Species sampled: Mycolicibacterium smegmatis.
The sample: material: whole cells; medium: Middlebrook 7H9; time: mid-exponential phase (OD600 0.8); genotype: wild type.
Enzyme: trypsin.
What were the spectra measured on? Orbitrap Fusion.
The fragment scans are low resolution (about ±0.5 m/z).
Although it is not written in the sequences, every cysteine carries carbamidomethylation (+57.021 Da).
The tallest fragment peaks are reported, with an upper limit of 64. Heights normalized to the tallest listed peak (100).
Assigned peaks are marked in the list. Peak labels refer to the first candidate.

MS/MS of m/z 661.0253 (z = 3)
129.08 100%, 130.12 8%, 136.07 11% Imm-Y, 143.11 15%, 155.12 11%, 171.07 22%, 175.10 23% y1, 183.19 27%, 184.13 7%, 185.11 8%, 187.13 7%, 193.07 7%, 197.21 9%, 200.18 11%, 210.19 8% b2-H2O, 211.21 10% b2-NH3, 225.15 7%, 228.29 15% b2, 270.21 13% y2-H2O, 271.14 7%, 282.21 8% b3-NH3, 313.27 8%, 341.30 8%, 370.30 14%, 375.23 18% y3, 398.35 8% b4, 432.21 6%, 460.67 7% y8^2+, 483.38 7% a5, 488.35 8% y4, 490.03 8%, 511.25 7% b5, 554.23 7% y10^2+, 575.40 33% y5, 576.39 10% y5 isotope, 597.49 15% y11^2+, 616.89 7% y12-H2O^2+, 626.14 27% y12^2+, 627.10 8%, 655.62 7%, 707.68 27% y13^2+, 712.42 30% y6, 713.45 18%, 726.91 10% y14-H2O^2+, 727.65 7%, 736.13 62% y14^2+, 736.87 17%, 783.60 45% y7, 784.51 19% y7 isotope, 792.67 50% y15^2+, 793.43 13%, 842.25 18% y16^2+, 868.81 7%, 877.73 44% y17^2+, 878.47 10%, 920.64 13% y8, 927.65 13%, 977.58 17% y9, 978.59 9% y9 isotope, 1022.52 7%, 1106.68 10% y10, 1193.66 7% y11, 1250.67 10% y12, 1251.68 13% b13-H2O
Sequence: KVAVIGYGSQ[Deamidated]GHAHSLSLR (high, 95%)
PTMs: deamidation on Q10
Calculated mass: 1980.0541 Da
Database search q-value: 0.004
From protein: Ketol-acid reductoisomerase (NADP(+)) (ilvC, A0QUX8)
Location: 20-38
Order not fixed by the main ion series: K1-V2, S17-L18